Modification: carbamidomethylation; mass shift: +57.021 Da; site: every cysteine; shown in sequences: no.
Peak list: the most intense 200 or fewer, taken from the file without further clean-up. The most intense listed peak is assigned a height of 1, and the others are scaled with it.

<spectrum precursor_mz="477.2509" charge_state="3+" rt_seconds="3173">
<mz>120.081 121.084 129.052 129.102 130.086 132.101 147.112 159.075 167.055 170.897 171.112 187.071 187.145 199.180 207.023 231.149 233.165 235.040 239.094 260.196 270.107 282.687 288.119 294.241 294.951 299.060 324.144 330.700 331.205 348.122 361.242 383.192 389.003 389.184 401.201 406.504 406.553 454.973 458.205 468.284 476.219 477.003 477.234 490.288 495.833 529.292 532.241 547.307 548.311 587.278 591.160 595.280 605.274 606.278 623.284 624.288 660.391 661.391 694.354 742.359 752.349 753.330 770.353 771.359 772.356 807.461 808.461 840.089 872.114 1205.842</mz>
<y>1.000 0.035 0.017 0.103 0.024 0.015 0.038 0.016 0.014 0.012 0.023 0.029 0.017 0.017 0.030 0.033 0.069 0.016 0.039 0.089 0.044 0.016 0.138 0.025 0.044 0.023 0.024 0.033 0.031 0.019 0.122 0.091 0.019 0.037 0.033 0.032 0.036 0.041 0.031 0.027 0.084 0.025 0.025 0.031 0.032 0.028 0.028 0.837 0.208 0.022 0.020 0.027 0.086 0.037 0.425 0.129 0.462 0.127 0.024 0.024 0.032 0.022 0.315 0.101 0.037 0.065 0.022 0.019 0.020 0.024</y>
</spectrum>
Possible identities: {"KMESFFLGETLK": "confident, 99%"}
Elemental formula: C66H104N14O19S
Bond coverage: 8 of 11
Protein match: Endoplasmic reticulum mannosyl-oligosaccharide 1,2-alpha-mannosidase (MAN1B1, Q9UKM7)
Position in protein: 655-666
Annotation:
| m/z | ion |
|---|---|
| 120.08 | F immonium |
| 121.08 | F immonium isotope |
| 129.10 | y1-H2O+ |
| 130.09 | y1-NH3+ |
| 147.11 | y1+ |
| 159.08 | int(GE-CO) |
| 171.11 | int(LG) |
| 187.07 | int(GE) |
| 260.20 | y2+ |
| 270.11 | int(GET-H2O) |
| 288.12 | int(GET) |
| 330.70 | y6++ |
| 348.12 | int(MES) |
| 361.24 | y3+ |
| 389.18 | b3+ |
| 401.20 | int(LGET) |
| 458.21 | b4-H2O+ |
| 490.29 | y4+ |
| 529.29 | y5-H2O+ |
| 547.31 | y5+ |
| 548.31 | y5+ isotope |
| 605.27 | b5-H2O+ |
| 606.28 | b5-H2O+ isotope |
| 623.28 | b5+ |
| 624.29 | b5+ isotope |
| 660.39 | y6+ |
| 661.39 | y6+ isotope |
| 742.36 | a6+ |
| 752.35 | b6-H2O+ |
| 753.33 | b6-NH3+ |
| 770.35 | b6+ |
| 771.36 | b6+ isotope |
| 772.36 | b6+ 2nd isotope |
| 807.46 | y7+ |
| 808.46 | y7+ isotope |

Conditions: Source species: Homo sapiens. Fragmentation mode: HCD.